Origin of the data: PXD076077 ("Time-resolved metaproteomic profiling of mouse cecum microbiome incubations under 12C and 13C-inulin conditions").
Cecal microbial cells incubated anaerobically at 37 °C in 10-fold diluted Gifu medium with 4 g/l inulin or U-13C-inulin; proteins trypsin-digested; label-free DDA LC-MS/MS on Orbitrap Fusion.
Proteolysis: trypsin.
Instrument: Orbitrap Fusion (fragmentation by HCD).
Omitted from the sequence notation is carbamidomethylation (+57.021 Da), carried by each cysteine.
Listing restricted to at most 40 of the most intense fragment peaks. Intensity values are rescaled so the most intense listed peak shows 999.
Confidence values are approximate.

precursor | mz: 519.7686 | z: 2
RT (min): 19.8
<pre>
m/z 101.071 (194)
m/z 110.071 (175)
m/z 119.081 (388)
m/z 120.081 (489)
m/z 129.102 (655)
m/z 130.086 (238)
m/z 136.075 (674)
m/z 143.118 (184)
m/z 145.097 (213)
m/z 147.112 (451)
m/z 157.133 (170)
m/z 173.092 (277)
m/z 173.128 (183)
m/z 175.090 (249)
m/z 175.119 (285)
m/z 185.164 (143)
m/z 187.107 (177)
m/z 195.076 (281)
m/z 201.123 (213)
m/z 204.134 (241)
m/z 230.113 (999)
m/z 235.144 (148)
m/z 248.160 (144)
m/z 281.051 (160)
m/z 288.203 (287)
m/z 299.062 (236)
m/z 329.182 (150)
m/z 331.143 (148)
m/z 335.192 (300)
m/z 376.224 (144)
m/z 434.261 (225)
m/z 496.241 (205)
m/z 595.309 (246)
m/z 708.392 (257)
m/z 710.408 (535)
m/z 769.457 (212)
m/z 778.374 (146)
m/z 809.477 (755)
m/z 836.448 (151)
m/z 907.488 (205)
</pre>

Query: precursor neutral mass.
It comes to 1037.523 Da, via (m/z − 1.00728) × 2.

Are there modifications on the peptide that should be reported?
None.

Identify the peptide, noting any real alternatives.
{"MAQIVYEGK": "99%"}

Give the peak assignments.
  147.112 y1 +K
  204.134 y2 +G
  496.241 y4 +YE
  595.309 y5 +V
  708.392 y6 +I
  836.448 y7 +Q
  907.488 y8 +A
  331.143 b3 +MAQ
  129.102 y1-H2O
  130.086 y1-NH3
  187.107 y2-NH3
  175.090 a2
  376.224 int IVY
  101.071 immonium Q
  136.075 immonium Y

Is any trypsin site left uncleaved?
No.

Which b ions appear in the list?
b3.

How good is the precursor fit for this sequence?
The error is +1.0 ppm, given a calculated m/z of 519.7681.